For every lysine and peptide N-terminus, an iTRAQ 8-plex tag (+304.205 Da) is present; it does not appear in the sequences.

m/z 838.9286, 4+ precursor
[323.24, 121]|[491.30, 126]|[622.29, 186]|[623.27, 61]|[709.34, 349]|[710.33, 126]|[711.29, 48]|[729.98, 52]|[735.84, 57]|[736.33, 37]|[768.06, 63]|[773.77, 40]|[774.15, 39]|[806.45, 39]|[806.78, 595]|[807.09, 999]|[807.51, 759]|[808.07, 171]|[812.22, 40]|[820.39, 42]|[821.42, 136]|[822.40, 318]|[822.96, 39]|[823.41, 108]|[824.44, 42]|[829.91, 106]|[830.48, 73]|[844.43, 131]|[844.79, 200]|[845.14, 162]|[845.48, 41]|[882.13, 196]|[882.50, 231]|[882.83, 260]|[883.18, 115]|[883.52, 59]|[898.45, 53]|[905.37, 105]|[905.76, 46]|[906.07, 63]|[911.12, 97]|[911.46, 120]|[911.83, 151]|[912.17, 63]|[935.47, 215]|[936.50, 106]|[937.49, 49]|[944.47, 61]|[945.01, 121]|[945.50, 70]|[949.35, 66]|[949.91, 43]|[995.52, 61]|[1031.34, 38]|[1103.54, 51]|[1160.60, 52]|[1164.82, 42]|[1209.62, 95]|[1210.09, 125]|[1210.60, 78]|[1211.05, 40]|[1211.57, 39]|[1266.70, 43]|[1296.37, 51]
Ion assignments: 491.30 = y4, 622.29 = y5 +M, 709.34 = y6 +S, 822.40 = y7 +L, 935.47 = y8 +I, 829.91 = y22+++, 995.52 = b6, 944.47 = b14++, 1210.09 = b19++, 623.27 = y5 iso1, 710.33 = y6 iso1, 936.50 = y8 iso1
Proposed peptide: VLYDAEISQIHQSVTDTNVILSMDNSR
Reliability: 0.90
Alternative assignments: none close
Elemental formula: C136[13C]7H234N39[15N]O50S | Monoisotopic mass: 3351.6923 Da | Error: -2.1 ppm | Intensity explained: 22% | Backbone bonds with an ion: 8 of 26 | Source protein: Keratin, type II cytoskeletal 2 epidermal (KRT2, P35908) | Residues: 315-341 | Organism: Homo sapiens | Observed mass: 3351.685 Da | Order taken from the database: V1-A5, I7-V14, T15-V19, D24-R27

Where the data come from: Species sampled: Homo sapiens. Experimental condition: material: brain frontal lobe extract; clinical group: non-dementia postmortem; extract: streptavidin affinity capture eluate with biotinylated somatostatin peptide baits; mixed baits: SST28, SST14, SST14Δ7–10 control. The digestion used trypsin. Fragmentation by CID; spectra measured on Orbitrap Fusion ETD. Fragment m/z values are accurate only to about 0.5.